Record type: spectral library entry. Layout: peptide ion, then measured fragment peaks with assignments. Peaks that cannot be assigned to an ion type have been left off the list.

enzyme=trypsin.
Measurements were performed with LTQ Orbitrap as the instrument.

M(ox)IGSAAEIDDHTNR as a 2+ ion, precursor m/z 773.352
110.07 , 12 (immonium H)
175.12 , 31 (y1)
197.13 , 11 (b2-CH4SO)
233.13 , 100 (a2)
239.11 , 17 (internal-HT)
261.13 , 34 (b2)
314.17 , 9 (internal-AEI)
318.15 , 19 (b3)
390.21 , 11 (y3)
500.23 , 10 (y8++)
527.27 , 78 (y4)
642.29 , 46 (y5)
757.32 , 37 (y6)
764.33 , 15 (precursor-H2O++)
870.40 , 44 (y7)
999.44 , 39 (y8)
1070.49 , 53 (y9)
1141.54 , 31 (y10)
1228.56 , 33 (y11)
1285.57 , 80 (y12)
Confidence: 0.99

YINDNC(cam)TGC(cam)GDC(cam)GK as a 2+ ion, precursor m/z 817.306
129.10 , 12 (y1-H2O)
136.08 , 97 (immonium Y)
147.11 , 7 (y1)
204.13 , 17 (y2)
249.16 , 100 (a2)
277.15 , 14 (b2)
333.08 , 9 (internal-C(cam)GD)
364.17 , 54 (y3)
479.19 , 16 (y4)
536.21 , 41 (y5)
620.25 , 9 (b5)
696.24 , 26 (y6)
753.26 , 63 (y7)
854.30 , 34 (y8)
1243.42 , 15 (y11)
1340.46 , 13 (y12-NH3)
1357.43 , 16 (y12)
Confidence: 0.99